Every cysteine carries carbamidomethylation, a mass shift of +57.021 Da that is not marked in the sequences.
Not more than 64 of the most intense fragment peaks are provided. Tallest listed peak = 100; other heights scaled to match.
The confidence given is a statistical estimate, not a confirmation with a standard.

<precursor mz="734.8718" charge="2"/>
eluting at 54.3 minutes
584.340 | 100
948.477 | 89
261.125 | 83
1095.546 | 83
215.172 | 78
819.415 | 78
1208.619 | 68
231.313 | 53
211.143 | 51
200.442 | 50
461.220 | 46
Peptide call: YPLFEGQETGK[Lactyl]K [35%]
Peaks accounted for: internal PL 211.143, b2 261.125, y7 819.415, y8 948.477, y9 1095.546, y10 1208.619

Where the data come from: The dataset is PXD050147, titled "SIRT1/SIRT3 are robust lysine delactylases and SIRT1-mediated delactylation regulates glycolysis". Sample: Homo sapiens. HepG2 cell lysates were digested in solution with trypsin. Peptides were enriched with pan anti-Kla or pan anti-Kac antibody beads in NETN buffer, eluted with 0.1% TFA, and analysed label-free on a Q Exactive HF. Sample details: strain: HepG2; material: cells; health: hepatoblastoma; genotype: SIRT1 knockout; extract: lysine lactylation peptide enrichment (pan anti-Kla). The protease here was trypsin. Recorded with HCD fragmentation (instrument: Q Exactive HF).